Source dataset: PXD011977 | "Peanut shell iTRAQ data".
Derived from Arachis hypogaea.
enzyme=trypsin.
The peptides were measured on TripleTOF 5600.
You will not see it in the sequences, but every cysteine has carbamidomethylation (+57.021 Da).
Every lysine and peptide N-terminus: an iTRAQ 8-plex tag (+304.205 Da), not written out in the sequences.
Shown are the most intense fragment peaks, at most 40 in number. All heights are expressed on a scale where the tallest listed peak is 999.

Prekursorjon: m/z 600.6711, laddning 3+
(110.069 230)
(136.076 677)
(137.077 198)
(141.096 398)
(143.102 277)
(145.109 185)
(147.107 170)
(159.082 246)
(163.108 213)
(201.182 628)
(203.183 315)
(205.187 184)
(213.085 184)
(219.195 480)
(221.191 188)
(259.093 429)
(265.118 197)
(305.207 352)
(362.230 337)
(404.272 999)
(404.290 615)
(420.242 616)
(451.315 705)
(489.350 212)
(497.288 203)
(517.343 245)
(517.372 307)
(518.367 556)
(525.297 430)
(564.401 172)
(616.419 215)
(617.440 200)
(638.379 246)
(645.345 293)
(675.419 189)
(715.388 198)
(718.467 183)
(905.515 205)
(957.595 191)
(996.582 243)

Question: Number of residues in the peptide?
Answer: Residues: 11.

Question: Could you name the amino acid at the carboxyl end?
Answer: Lysine (K).

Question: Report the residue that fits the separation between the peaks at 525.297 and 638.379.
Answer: The observed gap, 113.082, agrees with the residue mass of leucine or isoleucine (L/I), 113.084.

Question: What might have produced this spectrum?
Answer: GYLVGTPDELK
Est. probability: 99%
Lower-ranked matches: none

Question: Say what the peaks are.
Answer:
m/z 451.315: y1
m/z 136.076: immonium Y
m/z 525.297: b2
m/z 305.207: intact tag
m/z 362.230: b1
m/z 638.379: b3
m/z 905.515: y5
m/z 497.288: a2
m/z 137.077: immonium Y iso1
m/z 675.419: y3-H2O
m/z 564.401: y2

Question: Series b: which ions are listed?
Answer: b1, b2 and b3.

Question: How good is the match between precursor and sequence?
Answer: The theoretical m/z is 600.6836, which gives an error of -20.8 ppm.

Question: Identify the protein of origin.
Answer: 2-hydroxyacyl-CoA lyase (Ahy_B05g074426, A0A444YYV3), residues 526 to 536 (shared; other genes: 2).

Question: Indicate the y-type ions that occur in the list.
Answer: y1, y2 and y5.